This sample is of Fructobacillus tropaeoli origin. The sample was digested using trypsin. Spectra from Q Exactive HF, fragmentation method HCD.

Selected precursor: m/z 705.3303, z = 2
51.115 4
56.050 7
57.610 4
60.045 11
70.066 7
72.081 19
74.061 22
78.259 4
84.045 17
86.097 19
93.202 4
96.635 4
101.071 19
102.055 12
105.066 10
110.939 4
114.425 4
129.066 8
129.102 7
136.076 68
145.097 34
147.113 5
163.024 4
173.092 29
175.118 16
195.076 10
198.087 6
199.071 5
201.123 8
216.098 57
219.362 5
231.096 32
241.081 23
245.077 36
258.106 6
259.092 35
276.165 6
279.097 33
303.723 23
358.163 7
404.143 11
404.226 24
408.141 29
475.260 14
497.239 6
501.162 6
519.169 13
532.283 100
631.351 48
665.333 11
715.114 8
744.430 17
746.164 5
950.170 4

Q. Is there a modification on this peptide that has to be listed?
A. Negative.

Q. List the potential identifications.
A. EEYDELVGAGATR [0.99]

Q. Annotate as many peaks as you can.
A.
175.118: y1
276.165: y2
404.226: y4
475.260: y5
532.283: y6
631.351: y7
744.430: y8
259.092: b2
241.081: b2-H2O
404.143: b3-H2O
519.169: b4-H2O
102.055: a1
231.096: a2
101.071: GA-CO internal
129.066: GA internal
145.097: AT-CO internal
173.092: AT internal
245.077: DE internal
279.097: YD internal
358.163: DEL internal
408.141: EYD internal
72.081: imm. V
74.061: imm. T
84.045: imm. E-H2O
86.097: imm. L/I
136.076: imm. Y

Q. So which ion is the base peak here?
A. The ion observed at m/z 532.283 is y6. It represents the last 6 residues (GAGATR), charge 1+.